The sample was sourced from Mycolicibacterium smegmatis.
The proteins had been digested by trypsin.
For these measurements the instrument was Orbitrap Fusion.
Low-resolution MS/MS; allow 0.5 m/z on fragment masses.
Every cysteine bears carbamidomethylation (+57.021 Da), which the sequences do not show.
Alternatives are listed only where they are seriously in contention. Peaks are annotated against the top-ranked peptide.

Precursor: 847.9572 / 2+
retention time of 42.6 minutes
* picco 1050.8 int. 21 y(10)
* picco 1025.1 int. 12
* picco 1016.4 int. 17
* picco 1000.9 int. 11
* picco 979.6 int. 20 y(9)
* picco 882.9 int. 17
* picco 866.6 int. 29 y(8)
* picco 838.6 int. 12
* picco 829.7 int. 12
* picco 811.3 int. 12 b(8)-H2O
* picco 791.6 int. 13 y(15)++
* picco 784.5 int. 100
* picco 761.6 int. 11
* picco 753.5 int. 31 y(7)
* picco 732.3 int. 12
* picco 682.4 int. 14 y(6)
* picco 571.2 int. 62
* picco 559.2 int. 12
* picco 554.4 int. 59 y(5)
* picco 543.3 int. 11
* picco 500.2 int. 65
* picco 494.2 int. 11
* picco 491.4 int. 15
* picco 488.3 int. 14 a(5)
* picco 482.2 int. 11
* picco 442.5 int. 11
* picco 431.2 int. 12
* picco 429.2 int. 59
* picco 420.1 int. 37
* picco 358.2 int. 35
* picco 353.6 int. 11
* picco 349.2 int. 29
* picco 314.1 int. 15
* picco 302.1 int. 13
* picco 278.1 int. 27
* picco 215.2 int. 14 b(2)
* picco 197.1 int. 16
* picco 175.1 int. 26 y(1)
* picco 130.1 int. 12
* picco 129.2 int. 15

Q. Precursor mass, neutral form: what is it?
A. Computed: 1693.900 Da. Method: (m/z − 1.00728) × 2.

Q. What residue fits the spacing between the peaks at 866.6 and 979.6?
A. They sit 113.0 apart, and that matches leucine or isoleucine (L/I) (residue mass 113.1).

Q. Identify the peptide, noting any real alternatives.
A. LTADDEALLAQPGPKR (0.99)

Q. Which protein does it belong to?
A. Pyruvate carboxylase (pca, I7G857), residues 939 to 954.

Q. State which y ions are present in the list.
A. y1, y5, y6, y7, y8, y9, y10 and y15.